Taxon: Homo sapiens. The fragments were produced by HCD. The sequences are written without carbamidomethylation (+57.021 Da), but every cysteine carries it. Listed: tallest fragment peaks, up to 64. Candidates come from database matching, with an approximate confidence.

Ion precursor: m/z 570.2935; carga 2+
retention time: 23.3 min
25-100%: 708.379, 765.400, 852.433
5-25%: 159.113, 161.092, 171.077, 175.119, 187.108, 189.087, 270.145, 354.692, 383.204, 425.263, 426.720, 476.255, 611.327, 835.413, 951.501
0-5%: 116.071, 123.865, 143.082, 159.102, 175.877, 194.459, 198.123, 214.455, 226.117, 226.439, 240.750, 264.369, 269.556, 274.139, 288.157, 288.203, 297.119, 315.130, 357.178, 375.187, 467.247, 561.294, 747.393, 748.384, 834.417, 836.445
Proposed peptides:
#1 TSVSGPGEHLR [secure, 99%]
PTMs: none
Molecular formula: C47H78N16O17
Error: -0.6 ppm
Explained intensity: 94%
Protein match: Thrombospondin-3 (THBS3, P49746)
Residues: 836-846
Species: Homo sapiens
Neutral mass: 1138.572 Da
Assignments:
ion	m/z
int. SV-CO	159.113
a2	161.092
b2-H2O	171.077
y1	175.119
int. SV	187.108
b2	189.087
b3-H2O	270.145
int. SVS	274.139
b3	288.157
y2	288.203
y6++	354.692
b4-H2O	357.178
b4	375.187
y7++	383.204
y3	425.263
y8++	426.720
y9-H2O++	467.247
y9++	476.255
prec-H2O++	561.294
y5	611.327
y6	708.379
y7-H2O	747.393
y7	765.400
y8-H2O	834.417
y8-NH3	835.413
y8	852.433
y9	951.501